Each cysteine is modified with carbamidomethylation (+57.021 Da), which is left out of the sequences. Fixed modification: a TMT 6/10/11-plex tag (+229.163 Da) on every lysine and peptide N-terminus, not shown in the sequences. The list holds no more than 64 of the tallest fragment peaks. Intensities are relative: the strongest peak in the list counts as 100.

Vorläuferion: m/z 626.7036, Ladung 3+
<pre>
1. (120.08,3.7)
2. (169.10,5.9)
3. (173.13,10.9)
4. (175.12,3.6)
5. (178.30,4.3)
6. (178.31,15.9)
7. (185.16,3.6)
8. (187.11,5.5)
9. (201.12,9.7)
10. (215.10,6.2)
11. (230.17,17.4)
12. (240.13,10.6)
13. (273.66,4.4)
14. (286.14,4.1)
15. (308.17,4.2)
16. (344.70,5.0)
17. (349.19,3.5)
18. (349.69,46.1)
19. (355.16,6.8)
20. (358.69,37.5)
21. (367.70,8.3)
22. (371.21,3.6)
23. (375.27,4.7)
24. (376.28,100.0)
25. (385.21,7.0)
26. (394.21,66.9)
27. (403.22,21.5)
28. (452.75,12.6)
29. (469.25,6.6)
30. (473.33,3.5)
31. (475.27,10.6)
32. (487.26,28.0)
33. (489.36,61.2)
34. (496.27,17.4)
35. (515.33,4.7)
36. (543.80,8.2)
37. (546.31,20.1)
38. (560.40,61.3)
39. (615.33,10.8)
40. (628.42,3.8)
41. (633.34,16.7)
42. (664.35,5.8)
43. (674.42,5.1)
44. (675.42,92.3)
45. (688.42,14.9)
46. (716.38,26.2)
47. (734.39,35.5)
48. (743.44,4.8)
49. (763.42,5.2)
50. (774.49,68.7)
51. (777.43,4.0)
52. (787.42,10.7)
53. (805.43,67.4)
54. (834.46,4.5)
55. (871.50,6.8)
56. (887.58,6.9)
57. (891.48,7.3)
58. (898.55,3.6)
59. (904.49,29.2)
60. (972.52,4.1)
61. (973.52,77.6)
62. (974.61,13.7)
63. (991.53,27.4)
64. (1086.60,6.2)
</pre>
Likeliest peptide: SSAASTAVSIVDAIK
Estimated confidence: 99%
Chemical formula: C76[13C]8H146N18[15N]2O27 | Theoretical neutral mass: 1877.0875 Da | Precursor mass error: +0.8 ppm | Explained intensity: 66% | Backbone bonds with an ion: 12 of 14 | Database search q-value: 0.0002 | Observed mass: 1877.089 Da
Fragment assignments:
376.28 → y1
675.42 → y4
973.52 → b9-H2O
774.49 → y5
805.43 → b7
560.40 → y3
489.36 → y2
734.39 → b6
904.49 → b8
991.53 → b9
716.38 → b6-H2O
546.31 → b4
230.17 → whole tag
633.34 → b5
974.61 → y7
173.13 → int SI-CO
615.33 → b5-H2O
787.42 → b7-H2O
475.27 → b3
201.12 → int SI
887.58 → y6
1086.60 → b10-H2O
215.10 → int VD
169.10 → int VS-H2O
187.11 → int VS
286.14 → int VDA
777.43 → a7

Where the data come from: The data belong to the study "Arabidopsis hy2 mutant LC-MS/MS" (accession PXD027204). The sample was taken from Arabidopsis thaliana. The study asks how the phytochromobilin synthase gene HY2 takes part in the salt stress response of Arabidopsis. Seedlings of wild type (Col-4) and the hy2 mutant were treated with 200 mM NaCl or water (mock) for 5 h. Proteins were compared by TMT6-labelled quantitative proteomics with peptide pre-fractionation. For digestion, trypsin was used. The mass spectrometer used was Orbitrap Fusion Lumos, with HCD as the fragmentation method.